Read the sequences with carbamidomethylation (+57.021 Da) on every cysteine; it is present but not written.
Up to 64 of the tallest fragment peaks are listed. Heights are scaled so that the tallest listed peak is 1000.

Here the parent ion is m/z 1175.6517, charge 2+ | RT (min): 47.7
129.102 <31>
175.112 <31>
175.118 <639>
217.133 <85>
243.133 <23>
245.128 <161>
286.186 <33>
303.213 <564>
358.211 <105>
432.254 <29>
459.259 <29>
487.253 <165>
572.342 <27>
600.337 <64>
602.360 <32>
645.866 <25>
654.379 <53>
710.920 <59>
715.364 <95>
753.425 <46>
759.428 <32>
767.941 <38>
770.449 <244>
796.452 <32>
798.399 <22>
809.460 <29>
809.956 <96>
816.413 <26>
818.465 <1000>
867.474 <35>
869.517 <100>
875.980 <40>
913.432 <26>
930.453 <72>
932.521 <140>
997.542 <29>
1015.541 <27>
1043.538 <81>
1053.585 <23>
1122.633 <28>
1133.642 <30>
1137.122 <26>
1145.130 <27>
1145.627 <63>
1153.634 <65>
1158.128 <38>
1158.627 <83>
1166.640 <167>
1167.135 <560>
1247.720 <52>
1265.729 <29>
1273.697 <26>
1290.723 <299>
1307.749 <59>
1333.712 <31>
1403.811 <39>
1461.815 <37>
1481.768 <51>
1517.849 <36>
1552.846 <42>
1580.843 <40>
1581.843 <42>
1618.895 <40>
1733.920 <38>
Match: PFLELDTNLPANRVPAGLEKR (99%)
Elemental formula: C105H172N30O31
Theoretical neutral mass: 2349.2805 Da
Mass error: +3.6 ppm
Matched intensity: 90%
Backbone bonds with an ion: 14 of 20
Observed mass: 2349.289 Da
Order not shown by the fragments: P1-F2, P10-R13, P15-A16, G17-L18
Marked peaks:
129.102 <31> ?
175.112 <31> ?
175.118 <639> y(1)
217.133 <85> a(2)
243.133 <23> int LE
245.128 <161> b(2)
286.186 <33> y(2)-17
303.213 <564> y(2)
358.211 <105> b(3)
432.254 <29> y(3)
459.259 <29> a(4)
487.253 <165> b(4)
572.342 <27> a(5)
600.337 <64> b(5)
602.360 <32> y(5)
645.866 <25> y(12)-17^2
654.379 <53> y(12)^2
710.920 <59> y(13)^2
715.364 <95> b(6)
753.425 <46> y(7)-17
759.428 <32> y(14)-17^2
767.941 <38> y(14)^2
770.449 <244> y(7)
796.452 <32> ?
798.399 <22> b(7)-18
809.460 <29> y(15)-18^2
809.956 <96> y(15)-17^2
816.413 <26> b(7)
818.465 <1000> y(15)^2
867.474 <35> y(16)-17^2
869.517 <100> y(8)
875.980 <40> y(16)^2
913.432 <26> b(8)-17
930.453 <72> b(8)
932.521 <140> y(17)^2
997.542 <29> ?
1015.541 <27> b(19)-18^2
1043.538 <81> b(9)
1053.585 <23> y(19)^2
1122.633 <28> y(10)-17
1133.642 <30> ?
1137.122 <26> ?
1145.130 <27> ?
1145.627 <63> ?
1153.634 <65> ?
1158.128 <38> ?
1158.627 <83> ?
1166.640 <167> precursor-18^2
1167.135 <560> precursor-17^2
1247.720 <52> ?
1265.729 <29> ?
1273.697 <26> ?
1290.723 <299> y(12)-17
1307.749 <59> y(12)
1333.712 <31> ?
1403.811 <39> y(13)-17
1461.815 <37> ?
1481.768 <51> b(13)
1517.849 <36> y(14)-17
1552.846 <42> a(14)
1580.843 <40> b(14)
1581.843 <42> b(14) iso1
1618.895 <40> y(15)-17
1733.920 <38> y(16)-17

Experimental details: Species sampled: Homo sapiens. Cleaved with trypsin. For these spectra the fragmentation method was HCD.